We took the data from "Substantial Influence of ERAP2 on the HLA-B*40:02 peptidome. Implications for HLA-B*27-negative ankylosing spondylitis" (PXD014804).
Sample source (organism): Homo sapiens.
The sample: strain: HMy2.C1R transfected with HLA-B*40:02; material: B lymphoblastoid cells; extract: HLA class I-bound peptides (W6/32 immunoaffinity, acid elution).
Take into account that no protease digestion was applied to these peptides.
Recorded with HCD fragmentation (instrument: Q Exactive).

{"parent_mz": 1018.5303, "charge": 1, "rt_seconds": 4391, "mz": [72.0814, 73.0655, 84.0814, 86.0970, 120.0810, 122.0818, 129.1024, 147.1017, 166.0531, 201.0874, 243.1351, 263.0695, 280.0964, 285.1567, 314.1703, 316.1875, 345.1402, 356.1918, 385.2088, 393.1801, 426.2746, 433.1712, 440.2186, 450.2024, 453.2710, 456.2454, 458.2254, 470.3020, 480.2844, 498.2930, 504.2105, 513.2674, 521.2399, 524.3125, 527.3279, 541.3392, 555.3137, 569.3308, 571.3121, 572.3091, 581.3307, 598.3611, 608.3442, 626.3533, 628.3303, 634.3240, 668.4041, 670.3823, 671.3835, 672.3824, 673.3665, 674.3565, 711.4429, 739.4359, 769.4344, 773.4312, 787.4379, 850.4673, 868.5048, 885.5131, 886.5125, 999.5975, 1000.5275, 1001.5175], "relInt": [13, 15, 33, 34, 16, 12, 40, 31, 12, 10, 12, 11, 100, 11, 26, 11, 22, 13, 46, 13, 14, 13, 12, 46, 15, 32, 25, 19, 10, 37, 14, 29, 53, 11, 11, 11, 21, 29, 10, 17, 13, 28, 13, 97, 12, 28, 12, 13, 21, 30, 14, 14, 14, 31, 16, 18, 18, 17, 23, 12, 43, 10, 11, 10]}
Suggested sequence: AELALAGINM(ox)
Probability correct: 90%
Next best: none close
Mods: oxidation on M10
Elemental formula: C43H75N11O15S
Monoisotopic mass: 1017.5165 Da
Matched intensity: 48%
Cleavages seen: 8 of 9
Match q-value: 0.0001
Source protein: Tetratricopeptide repeat protein 39C (TTC39C, Q8N584)
Protein positions: 30-39
Taxon: Homo sapiens
Neutral mass: 1017.523 Da
Order not fixed by the main ion series: A1-E2
Matched peaks:
- 86.0970: L/I immonium
- 166.0531: y1
- 201.0874: b2
- 243.1351: int(EL)
- 280.0964: y2
- 285.1567: int(GIN)
- 314.1703: b3
- 356.1918: int(AGIN)
- 385.2088: b4
- 393.1801: y3
- 450.2024: y4
- 480.2844: b5-H2O
- 498.2930: b5
- 504.2105: y5-NH3
- 521.2399: y5
- 541.3392: a6
- 569.3308: b6
- 598.3611: a7
- 608.3442: b7-H2O
- 626.3533: b7
- 634.3240: y6
- 711.4429: a8
- 739.4359: b8